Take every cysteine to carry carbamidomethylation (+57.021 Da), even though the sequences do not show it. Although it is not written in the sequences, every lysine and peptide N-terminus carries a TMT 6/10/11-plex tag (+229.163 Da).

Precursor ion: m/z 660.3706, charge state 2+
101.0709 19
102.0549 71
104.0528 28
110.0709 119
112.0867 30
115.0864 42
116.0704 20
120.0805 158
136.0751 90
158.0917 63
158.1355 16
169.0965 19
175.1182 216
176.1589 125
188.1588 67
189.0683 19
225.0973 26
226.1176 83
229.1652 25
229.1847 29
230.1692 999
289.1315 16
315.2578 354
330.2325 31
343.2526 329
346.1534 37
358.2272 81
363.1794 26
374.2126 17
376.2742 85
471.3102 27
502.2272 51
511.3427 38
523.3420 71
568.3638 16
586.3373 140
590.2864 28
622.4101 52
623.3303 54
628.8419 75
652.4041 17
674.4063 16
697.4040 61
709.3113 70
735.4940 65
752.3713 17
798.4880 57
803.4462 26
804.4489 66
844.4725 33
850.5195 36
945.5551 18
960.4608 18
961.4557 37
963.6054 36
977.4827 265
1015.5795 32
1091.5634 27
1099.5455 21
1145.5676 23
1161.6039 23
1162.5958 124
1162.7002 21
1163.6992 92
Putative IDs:
1) IPQEFLGMR [very high]
Formula: C57[13C]4H99N14[15N]O15S
Share of listed intensity explained: 57%
Protein match: Constitutive coactivator of PPAR-gamma-like protein 1 homolog (NEMVEDRAFT_v1g240506, A7RT77)
Organism: Nematostella vectensis
Residues whose order the peaks leave open: P2-Q3, G7-M8
Peak annotations:
101.0709 19 Q immonium
102.0549 71 E immonium
104.0528 28 M immonium
110.0709 119 unknown
112.0867 30 R-NH3 immonium
115.0864 42 unknown
116.0704 20 unknown
120.0805 158 F immonium
136.0751 90 unknown
158.0917 63 y1-NH3
158.1355 16 unknown
169.0965 19 unknown
175.1182 216 y1
176.1589 125 unknown
188.1588 67 unknown
189.0683 19 unknown
225.0973 26 unknown
226.1176 83 unknown
229.1652 25 unknown
229.1847 29 unknown
230.1692 999 whole tag
289.1315 16 y2-NH3
315.2578 354 a1
330.2325 31 unknown
343.2526 329 b1
346.1534 37 y3-NH3
358.2272 81 unknown
363.1794 26 y3
374.2126 17 unknown
376.2742 85 unknown
471.3102 27 unknown
502.2272 51 PQEF internal
511.3427 38 unknown
523.3420 71 unknown
568.3638 16 b3
586.3373 140 unknown
590.2864 28 unknown
622.4101 52 unknown
623.3303 54 y5
628.8419 75 unknown
652.4041 17 unknown
674.4063 16 unknown
697.4040 61 b4
709.3113 70 unknown
735.4940 65 unknown
752.3713 17 y6
798.4880 57 unknown
803.4462 26 unknown
804.4489 66 unknown
844.4725 33 b5
850.5195 36 unknown
945.5551 18 unknown
960.4608 18 y8-NH3
961.4557 37 unknown
963.6054 36 unknown
977.4827 265 y8
1015.5795 32 unknown
1091.5634 27 unknown
1099.5455 21 unknown
1145.5676 23 unknown
1161.6039 23 unknown
1162.5958 124 unknown
1162.7002 21 unknown
1163.6992 92 unknown

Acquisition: Sample source (organism): Nematostella vectensis. Sample details: material: decellularized mesoglea (extracellular matrix). Proteins were proteolysed with trypsin. These spectra were measured on Q Exactive.